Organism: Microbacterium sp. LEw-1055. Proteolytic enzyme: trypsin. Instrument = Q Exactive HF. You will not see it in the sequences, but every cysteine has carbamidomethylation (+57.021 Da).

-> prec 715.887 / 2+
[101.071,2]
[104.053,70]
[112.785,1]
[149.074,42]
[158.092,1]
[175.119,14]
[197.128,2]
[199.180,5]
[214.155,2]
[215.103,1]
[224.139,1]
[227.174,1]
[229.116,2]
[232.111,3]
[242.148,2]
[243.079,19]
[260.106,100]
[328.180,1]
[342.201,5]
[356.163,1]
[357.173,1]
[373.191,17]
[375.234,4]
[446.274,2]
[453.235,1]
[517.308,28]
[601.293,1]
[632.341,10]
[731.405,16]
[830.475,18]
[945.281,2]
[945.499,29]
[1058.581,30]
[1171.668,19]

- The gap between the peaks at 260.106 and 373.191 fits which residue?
  A gap of 113.085 fits leucine or isoleucine (L/I), residue mass 113.084.

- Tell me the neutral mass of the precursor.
  The m/z less the proton mass (1.00728), all multiplied by 2, is 1429.759 Da.

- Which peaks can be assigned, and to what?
  y1 at 175.119 | y3 at 375.234 | y4 at 446.274 | y5 at 517.308 | y6 at 632.341 | y7 at 731.405 | y8 at 830.475 | y9 at 945.499 | y10 at 1058.581 | y11 at 1171.668 | b2 at 260.106 | b3 at 373.191 | y1-NH3 at 158.092 | b2-NH3 at 243.079 | b3-NH3 at 356.163 | a2 at 232.111 | int IL-CO at 199.180 | int QI-CO at 214.155 | int DV at 215.103 | int IL at 227.174 | int LD at 229.116 | int QI at 242.148 | int ILD at 342.201 | Imm-Q at 101.071 | Imm-M at 104.053

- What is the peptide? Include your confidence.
  MQILDVVDAASLR
Conf.: confident, 99%

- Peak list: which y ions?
  y1, y3, y4, y5, y6, y7, y8, y9, y10 and y11.